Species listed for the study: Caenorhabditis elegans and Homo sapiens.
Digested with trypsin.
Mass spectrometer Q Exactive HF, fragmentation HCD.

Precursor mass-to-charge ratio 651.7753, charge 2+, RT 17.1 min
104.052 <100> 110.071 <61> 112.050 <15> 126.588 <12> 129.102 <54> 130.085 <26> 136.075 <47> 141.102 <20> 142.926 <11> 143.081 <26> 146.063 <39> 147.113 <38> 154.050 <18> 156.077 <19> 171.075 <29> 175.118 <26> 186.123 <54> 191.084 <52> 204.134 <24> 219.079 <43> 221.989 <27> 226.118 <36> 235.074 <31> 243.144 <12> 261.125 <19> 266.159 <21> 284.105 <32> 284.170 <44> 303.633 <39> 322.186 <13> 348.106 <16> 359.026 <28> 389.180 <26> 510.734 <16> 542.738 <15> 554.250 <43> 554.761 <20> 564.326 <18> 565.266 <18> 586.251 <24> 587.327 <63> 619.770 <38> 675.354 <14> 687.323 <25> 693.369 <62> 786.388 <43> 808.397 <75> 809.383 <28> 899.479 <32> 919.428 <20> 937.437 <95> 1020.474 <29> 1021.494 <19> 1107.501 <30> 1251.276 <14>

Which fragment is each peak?
y1 147.113
y4 564.326
y5 693.369
y6 808.397
y7 937.437
y8^2 542.738
y9^2 586.251
b2 219.079
y1-18 129.102
y1-17 130.085
y5-18 675.354
y7-18 919.428
y8-64 1020.474
y9-64 1107.501
b3-18 348.106
a2 191.084
imm. M 104.052

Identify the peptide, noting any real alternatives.
MSM[+15.9949]EDENFRK
Reliability: secure
Not ruled out: none close